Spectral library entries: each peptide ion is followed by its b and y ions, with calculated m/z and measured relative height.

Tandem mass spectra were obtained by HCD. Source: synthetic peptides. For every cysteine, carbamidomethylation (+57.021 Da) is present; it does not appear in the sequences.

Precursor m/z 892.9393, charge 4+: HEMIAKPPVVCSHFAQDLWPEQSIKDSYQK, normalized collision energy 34
147.113[38] = y1
267.109[100] = b2
275.171[12] = y2
398.149[39] = b3
511.233[71] = b4
525.267[30] = y4
582.270[52] = b5
640.294[32] = y5
649.978[77] = b17^3
661.833[85] = y11^2
710.365[35] = b6
743.868[21] = b13^2
754.873[16] = y12^2
768.389[52] = y6
817.403[23] = b14^2
881.473[27] = y7
968.476[42] = y16^2
968.505[42] = y8
974.464[33] = b17^2
1031.006[28] = b18^2
1322.659[98] = y11

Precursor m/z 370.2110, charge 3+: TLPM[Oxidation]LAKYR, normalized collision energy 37
175.119[74] = y1
215.139[14] = b2
269.161[7] = y4^2
325.703[4] = y5^2
338.182[28] = y2
399.221[9] = y6^2
447.747[8] = y7^2
466.277[31] = y3
504.289[3] = y8^2
537.314[84] = y4
650.398[100] = y5
797.434[10] = y6

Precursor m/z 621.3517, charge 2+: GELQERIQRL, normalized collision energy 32
187.071[31] = b2
288.203[11] = y2
300.155[13] = b3
343.227[33] = y5^2
407.748[4] = y6^2
416.262[17] = y3
428.214[4] = b4
471.778[42] = y7^2
477.754[1] = b8^2
528.320[100] = y8^2
529.346[19] = y4
555.804[41] = b9^2
557.257[3] = b5
592.841[4] = y9^2
713.358[15] = b6
814.489[2] = y6
826.442[9] = b7
942.548[1] = y7
954.500[17] = b8

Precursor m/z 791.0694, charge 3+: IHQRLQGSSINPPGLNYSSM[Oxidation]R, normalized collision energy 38
175.119[50] = y1
251.150[84] = b2
268.159[15] = b4^2
379.209[15] = b3
388.730[27] = b6^2
417.241[13] = b7^2
460.757[30] = b8^2
496.218[12] = y4
504.273[56] = b9^2
520.745[43] = y9^2
535.310[13] = b4
569.271[76] = y10^2
617.836[16] = b11^2
648.394[15] = b5
659.282[11] = y5
773.325[19] = y6
776.453[20] = b6
833.474[15] = b7
943.430[22] = y8
1007.538[52] = b9
1040.483[53] = y9
1120.622[23] = b10
1137.536[31] = y10
1234.665[100] = b11

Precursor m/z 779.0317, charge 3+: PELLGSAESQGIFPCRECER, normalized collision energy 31
175.119[11] = y1
227.103[78] = b2
340.187[63] = b3
453.271[7] = b4
464.192[2] = y3
503.713[2] = y7^2
577.247[2] = y8^2
633.790[1] = y9^2
662.300[2] = y10^2
726.330[2] = y11^2
769.846[16] = y12^2
834.367[11] = y13^2
869.885[15] = y14^2
884.436[1] = b9
913.401[25] = y15^2
941.912[100] = y16^2
998.454[55] = y17^2
1054.996[42] = y18^2
1119.518[15] = y19^2

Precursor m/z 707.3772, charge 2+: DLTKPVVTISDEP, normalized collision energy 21
116.071[100] = y1
229.118[5] = b2
245.113[9] = y2
330.166[7] = b3
360.140[4] = y3
427.753[3] = b8^2
447.172[14] = y4
458.261[5] = b4
484.295[18] = b9^2
527.811[12] = b10^2
560.256[5] = y5
585.324[32] = b11^2
593.322[5] = y11^2
649.846[71] = b12^2
654.382[7] = b6
661.304[12] = y6
753.451[40] = b7
854.498[21] = b8
956.494[6] = y9
967.582[51] = b9
1054.614[13] = b10
1084.589[3] = y10
1169.641[23] = b11
1298.684[80] = b12

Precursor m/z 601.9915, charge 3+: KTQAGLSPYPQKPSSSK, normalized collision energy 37
147.113[7] = y1
230.150[3] = b2
234.145[6] = y2
243.637[1] = b5^2
253.134[1] = y5^2
300.179[1] = b6^2
317.182[2] = y6^2
321.177[10] = y3
343.695[7] = b7^2
381.211[1] = y7^2
392.222[5] = b8^2
408.209[7] = y4
429.246[3] = b4
429.738[37] = y8^2
486.267[9] = b5
505.262[100] = y5
511.269[4] = y9^2
522.280[1] = b10^2
559.796[5] = y10^2
586.309[1] = b11^2
599.351[17] = b6
603.312[4] = y11^2
633.357[35] = y6
650.356[5] = b12^2
686.383[61] = b7
723.883[2] = y14^2
761.415[9] = y7
783.436[2] = b8
787.912[1] = y15^2
829.431[1] = b16^2
838.436[1] = y16^2
858.468[81] = y8
946.499[9] = b9
1021.531[6] = y9
1118.584[9] = y10
1171.611[1] = b11
1205.616[3] = y11
1318.700[1] = y12
1375.722[1] = y13
1446.759[1] = y14

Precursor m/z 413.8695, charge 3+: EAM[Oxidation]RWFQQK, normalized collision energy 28
147.113[100] = y1
275.171[27] = y2
275.653[7] = y4^2
403.230[36] = y3
446.743[61] = y6^2
520.261[33] = y7^2
550.298[82] = y4
555.779[18] = y8^2
690.303[15] = b5
736.378[11] = y5

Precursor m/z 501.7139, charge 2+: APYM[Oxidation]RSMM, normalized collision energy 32
150.058[18] = y1
169.097[17] = b2
281.099[3] = y2
332.160[2] = b3
361.668[4] = b6^2
417.669[3] = y6^2
427.188[2] = b7^2
466.195[100] = y7^2
524.232[11] = y4
635.297[1] = b5
671.267[33] = y5
722.329[3] = b6
834.331[73] = y6
853.370[4] = b7
931.383[14] = y7

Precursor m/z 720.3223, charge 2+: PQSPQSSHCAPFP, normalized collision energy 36
116.071[38] = y1
226.119[100] = b2
263.139[10] = y2
313.151[63] = b3
360.192[8] = y3
425.196[9] = b8^2
505.211[13] = b9^2
540.730[48] = b10^2
728.318[8] = y6
849.385[9] = b8
1009.416[8] = b9
1080.453[23] = b10
1127.494[11] = y10

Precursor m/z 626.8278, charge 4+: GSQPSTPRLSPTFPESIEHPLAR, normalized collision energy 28
145.061[4] = b2
175.119[2] = y1
246.156[1] = y2
273.119[4] = b3
297.180[2] = y5^2
361.701[1] = y6^2
383.540[3] = y10^3
418.243[1] = y7^2
456.293[8] = y4
461.759[4] = y8^2
498.596[2] = y13^3
506.265[1] = b10^2
526.280[1] = y9^2
554.791[1] = b11^2
574.807[27] = y10^2
593.352[7] = y5
605.315[1] = b12^2
648.341[5] = y11^2
649.686[6] = y17^3
683.369[1] = y18^3
698.865[1] = y12^2
712.380[6] = y19^3
722.394[5] = y6
744.731[100] = y20^3
747.391[5] = y13^2
777.397[1] = b22^3
787.417[1] = y21^3
790.907[5] = y14^2
791.897[2] = b15^2
835.478[2] = y7
922.510[3] = y8
1051.553[1] = y9
1148.606[5] = y10

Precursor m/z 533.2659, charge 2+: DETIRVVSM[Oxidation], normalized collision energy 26
166.053[41] = y1
245.077[42] = b2
253.085[100] = y2
308.158[1] = b5^2
346.124[15] = b3
352.154[9] = y3
357.693[2] = b6^2
407.227[1] = b7^2
411.231[8] = y7^2
450.743[1] = b8^2
451.222[4] = y4
459.209[1] = b4
475.752[1] = y8^2
607.323[31] = y5
615.310[10] = b5
714.378[16] = b6
720.407[30] = y6
813.446[91] = b7
821.455[73] = y7
900.479[29] = b8